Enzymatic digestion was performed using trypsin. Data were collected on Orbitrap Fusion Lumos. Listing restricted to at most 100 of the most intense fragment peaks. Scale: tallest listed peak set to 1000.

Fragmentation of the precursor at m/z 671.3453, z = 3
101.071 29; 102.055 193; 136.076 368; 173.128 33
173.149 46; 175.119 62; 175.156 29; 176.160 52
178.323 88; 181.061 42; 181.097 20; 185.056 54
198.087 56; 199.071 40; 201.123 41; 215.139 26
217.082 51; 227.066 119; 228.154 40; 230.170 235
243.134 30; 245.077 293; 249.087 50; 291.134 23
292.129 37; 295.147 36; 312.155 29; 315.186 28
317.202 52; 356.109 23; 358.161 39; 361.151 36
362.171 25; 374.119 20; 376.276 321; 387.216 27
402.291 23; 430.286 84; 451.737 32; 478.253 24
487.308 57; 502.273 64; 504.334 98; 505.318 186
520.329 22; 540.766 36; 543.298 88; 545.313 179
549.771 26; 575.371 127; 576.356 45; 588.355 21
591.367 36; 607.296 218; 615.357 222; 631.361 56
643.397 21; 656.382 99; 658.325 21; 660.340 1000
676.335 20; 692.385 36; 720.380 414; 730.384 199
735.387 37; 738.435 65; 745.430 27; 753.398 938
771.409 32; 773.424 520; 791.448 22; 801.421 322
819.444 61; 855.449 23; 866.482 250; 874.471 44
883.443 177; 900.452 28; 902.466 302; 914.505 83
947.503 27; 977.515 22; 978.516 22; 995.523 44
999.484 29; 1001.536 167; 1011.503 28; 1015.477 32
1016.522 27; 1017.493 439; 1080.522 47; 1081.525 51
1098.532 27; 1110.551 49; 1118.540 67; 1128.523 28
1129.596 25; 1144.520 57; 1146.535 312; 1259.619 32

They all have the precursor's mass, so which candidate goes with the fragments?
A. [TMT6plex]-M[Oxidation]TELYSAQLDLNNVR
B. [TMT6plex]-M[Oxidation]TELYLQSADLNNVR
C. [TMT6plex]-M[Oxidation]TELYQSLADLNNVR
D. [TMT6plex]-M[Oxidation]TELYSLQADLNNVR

(C)

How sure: very likely
Annotated peaks: y1 at 175.119, y4 at 502.273, y5 at 615.357, y6 at 730.384, y7 at 801.421, y8 at 914.505, y9 at 1001.536, y10 at 1129.596, b2 at 478.253, b3 at 607.296, b4 at 720.380, b5 at 883.443, b6 at 1011.503, b7 at 1098.532, b3-CH4SO at 543.298, b4-CH4SO at 656.382, b5-CH4SO at 819.444, b6-CH4SO at 947.503, b7-H2O at 1080.522, a4 at 692.385, a5 at 855.449, imm. Q at 101.071, imm. E at 102.055, imm. Y at 136.076, tag ion at 230.170, b7-H2O isotope at 1081.525